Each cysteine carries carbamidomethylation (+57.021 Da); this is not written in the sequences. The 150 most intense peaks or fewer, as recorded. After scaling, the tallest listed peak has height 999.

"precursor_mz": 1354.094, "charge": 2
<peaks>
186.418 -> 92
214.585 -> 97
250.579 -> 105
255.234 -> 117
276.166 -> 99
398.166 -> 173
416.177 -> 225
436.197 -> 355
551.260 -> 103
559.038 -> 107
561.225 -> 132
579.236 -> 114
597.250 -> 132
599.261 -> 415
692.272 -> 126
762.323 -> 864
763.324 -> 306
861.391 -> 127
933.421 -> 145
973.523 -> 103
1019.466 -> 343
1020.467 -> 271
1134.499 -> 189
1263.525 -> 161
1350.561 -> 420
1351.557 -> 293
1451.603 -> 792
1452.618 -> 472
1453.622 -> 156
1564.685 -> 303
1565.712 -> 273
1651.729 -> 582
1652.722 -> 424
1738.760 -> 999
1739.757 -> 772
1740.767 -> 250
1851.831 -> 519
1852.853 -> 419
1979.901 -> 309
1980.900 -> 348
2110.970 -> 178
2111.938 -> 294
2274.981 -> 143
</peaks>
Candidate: SSSTAYMQLSSLTSEDSAVYYCTR 99%
PTMs: only the fixed ones
Formula: C113H175N29O44S2
Theoretical neutral mass: 2706.1789 Da
Share of listed intensity explained: 80%
Bond coverage: 16 of 23
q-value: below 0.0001
Order taken from the database: S1-Y6, S17-A18, T23-R24
Assignments: 276.166 y2, 436.197 y3, 599.261 y4, 762.323 y5, 861.391 y6, 1019.466 y8, 1134.499 y9, 1263.525 y10, 1350.561 y11, 1451.603 y12, 1564.685 y13, 1651.729 y14, 1738.760 y15, 1851.831 y16, 1979.901 y17, 597.250 b6, 416.177 b5-H2O, 579.236 b6-H2O, 763.324 y5 M+1, 1020.467 y8 M+1, 1351.557 y11 M+1, 1452.618 y12 M+1, 1453.622 y12 M+2, 1652.722 y14 M+1, 1739.757 y15 M+1, 1740.767 y15 M+2, 1980.900 y17 M+1

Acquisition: Species listed for the study: Homo sapiens and Mus musculus. Protease for the digest: trypsin. These spectra were measured on Q Exactive.